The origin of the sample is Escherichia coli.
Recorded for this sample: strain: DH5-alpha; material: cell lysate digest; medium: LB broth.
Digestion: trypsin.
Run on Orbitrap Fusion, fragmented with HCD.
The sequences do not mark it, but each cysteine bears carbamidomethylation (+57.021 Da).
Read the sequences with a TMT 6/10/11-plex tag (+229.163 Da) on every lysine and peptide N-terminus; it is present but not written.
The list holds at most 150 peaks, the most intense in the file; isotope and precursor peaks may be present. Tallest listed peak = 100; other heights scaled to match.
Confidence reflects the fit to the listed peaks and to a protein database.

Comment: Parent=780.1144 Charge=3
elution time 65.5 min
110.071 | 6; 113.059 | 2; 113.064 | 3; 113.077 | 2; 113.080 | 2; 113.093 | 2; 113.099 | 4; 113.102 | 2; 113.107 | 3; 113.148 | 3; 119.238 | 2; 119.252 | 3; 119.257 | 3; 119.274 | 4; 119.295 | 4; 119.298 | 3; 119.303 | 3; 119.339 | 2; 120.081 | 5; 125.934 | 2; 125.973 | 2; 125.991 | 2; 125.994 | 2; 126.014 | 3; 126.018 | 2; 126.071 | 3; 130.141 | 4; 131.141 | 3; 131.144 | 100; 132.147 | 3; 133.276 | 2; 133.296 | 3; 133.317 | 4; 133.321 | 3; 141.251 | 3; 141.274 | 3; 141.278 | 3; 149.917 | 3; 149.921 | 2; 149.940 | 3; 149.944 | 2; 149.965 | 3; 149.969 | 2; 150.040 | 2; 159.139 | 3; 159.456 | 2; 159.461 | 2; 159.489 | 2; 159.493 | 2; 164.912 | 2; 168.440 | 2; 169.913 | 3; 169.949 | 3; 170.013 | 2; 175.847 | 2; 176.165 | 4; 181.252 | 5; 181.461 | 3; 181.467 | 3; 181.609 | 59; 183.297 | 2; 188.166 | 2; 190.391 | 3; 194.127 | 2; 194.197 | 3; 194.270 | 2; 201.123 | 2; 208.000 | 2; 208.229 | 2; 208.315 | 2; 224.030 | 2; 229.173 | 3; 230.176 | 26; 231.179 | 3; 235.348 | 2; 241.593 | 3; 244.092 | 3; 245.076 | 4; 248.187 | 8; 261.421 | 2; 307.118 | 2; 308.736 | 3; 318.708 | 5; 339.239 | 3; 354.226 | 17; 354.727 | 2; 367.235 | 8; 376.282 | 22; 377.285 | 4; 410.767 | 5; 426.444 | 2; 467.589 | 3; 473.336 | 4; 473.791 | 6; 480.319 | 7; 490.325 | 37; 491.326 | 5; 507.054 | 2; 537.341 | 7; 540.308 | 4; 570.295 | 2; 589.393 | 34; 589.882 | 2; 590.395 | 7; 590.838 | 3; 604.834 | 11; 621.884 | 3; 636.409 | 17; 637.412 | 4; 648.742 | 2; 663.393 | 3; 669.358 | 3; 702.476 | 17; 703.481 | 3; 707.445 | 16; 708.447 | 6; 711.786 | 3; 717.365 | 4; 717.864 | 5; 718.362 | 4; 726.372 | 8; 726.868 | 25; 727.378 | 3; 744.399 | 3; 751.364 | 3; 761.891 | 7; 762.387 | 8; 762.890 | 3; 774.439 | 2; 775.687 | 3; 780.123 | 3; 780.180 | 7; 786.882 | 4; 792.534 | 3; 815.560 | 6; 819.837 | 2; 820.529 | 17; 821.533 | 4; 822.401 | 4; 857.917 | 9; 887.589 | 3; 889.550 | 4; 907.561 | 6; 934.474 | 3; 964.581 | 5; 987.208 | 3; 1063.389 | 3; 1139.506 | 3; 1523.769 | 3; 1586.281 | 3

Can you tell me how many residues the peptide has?
Number of residues: 18.

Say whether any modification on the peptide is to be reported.
Yes. Reportable: deamidation on N9.

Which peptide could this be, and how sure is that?
HIGVAISGN[+0.9840]EEDALLVNK
P(correct): 0.98
Competing matches: nothing close

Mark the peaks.
376.282 [y1 +K] | 490.325 [y2 +N] | 589.393 [y3 +V] | 702.476 [y4 +L] | 815.560 [y5 +L] | 367.235 [b1 +H] | 480.319 [b2 +I] | 537.341 [b3 +G] | 636.409 [b4 +V] | 318.708 [b4++] | 707.445 [b5 +A] | 354.226 [b5++] | 820.529 [b6 +I] | 410.767 [b6++] | 907.561 [b7 +S] | 964.581 [b8 +G] | 540.308 [b9++ +N[+0.9840]] | 604.834 [b10++ +E] | 669.358 [b11++ +E] | 726.868 [b12++ +D] | 1523.769 [b13 +A] | 762.387 [b13++] | 889.550 [b7-H2O] | 473.791 [b8-H2O++] | 717.864 [b12-H2O++] | 339.239 [a1] | 792.534 [a6] | 774.439 [precursor-NH3+++] | 201.123 [int(IS)] | 110.071 [H immonium] | 130.141 [reporter ion] | 131.141 [reporter ion] | 131.144 [reporter ion] | 132.147 [reporter ion isotope] | 354.727 [b5++ isotope] | 377.285 [y1 isotope] | 491.326 [y2 isotope] | 590.395 [y3 isotope] | 637.412 [b4 isotope] | 703.481 [y4 isotope] | 708.447 [b5 isotope] | 718.362 [b12-H2O++ isotope] | 762.890 [b13++ isotope] | 821.533 [b6 isotope]

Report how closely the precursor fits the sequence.
The mass error is +11.5 ppm, as the calculated m/z is 780.1055.

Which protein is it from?
Universal stress protein D (uspD, P67090), residues 5 to 22.